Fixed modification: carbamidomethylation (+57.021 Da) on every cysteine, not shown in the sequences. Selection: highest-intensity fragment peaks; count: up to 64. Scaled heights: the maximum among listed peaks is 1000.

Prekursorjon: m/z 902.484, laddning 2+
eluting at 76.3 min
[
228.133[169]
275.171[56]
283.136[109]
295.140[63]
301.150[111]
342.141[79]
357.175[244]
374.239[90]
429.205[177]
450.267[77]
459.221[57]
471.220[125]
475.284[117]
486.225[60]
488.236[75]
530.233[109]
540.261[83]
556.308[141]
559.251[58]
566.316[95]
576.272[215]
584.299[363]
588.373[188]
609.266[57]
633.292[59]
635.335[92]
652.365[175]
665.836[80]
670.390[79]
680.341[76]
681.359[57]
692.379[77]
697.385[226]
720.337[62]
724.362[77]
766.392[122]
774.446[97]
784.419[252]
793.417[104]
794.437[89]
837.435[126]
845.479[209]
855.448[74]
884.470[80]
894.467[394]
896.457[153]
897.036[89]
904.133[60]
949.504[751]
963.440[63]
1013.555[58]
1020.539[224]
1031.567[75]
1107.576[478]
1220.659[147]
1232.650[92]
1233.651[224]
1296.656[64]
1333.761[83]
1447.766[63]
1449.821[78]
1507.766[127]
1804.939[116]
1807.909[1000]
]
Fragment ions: y4 (450.27); y6 +NQ (692.38); y7 +T (793.42); y9 +GV (949.50); y10 +A (1020.54); y11 +S (1107.58); y12 +L (1220.66); y13 +L (1333.76); y14 +N (1447.77); y16 2+ +IE (845.48); b2 +NI (228.13); b3 +E (357.18); b4 +N (471.22); b5 +L (584.30); b6 +L (697.39); b7 +S (784.42); b8 +A (855.45); b8-H2O (837.44); b9-H2O (894.47); a5 (556.31)
Possible peptides: {"NIENLLSAGVTNQVFGK": "high, 99%"}
Modified residues: none
Calculated mass: 1802.9527 Da
Matched intensity: 46%
Species: Flavobacterium johnsoniae
Order not shown by the fragments: G9-V10, N12-Q13, V14-K17

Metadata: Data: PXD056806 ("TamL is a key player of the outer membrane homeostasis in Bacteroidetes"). Taxonomy: Flavobacterium johnsoniae. Sample conditions: medium: CYE medium. Enzymatic digestion was performed using trypsin. Tandem mass spectra were obtained on timsTOF Pro.